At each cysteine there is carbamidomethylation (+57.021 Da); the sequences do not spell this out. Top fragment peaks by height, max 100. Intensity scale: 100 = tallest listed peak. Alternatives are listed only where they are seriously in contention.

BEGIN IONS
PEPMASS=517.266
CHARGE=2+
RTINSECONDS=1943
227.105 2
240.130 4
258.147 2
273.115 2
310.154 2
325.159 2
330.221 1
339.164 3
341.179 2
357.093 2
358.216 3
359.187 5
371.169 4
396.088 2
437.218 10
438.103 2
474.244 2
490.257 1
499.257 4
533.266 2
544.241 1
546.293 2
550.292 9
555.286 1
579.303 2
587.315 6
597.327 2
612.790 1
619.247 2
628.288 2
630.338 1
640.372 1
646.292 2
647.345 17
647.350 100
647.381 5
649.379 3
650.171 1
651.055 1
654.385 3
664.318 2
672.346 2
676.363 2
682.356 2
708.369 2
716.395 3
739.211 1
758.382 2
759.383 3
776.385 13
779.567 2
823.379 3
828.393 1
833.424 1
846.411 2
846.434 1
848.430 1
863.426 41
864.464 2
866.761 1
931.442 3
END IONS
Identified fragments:
227.11 → internal EP
240.13 → b3-H2O
258.15 → b3
273.12 → y2-NH3
437.22 → y3
533.27 → y4-NH3
550.29 → y4
579.30 → b6-H2O
597.33 → b6
647.35 → y5
758.38 → y6-H2O
776.39 → y6
846.41 → y7-NH3
863.43 → y7
Best candidate: GLSEPLFDR
Estimated probability: 0.99
PTMs: none
Formula: C46H72N12O15
Calculated mass: 1032.5240 Da
Share of listed intensity explained: 62%
Backbone bonds with an ion: 5 of 8
Taxon: Caulobacter vibrioides

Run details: organism=Caulobacter vibrioides NA1000. Sample conditions: strain: NA1000; medium: PYE. Peptides were produced with trypsin as the protease. Spectrometer: timsTOF Pro.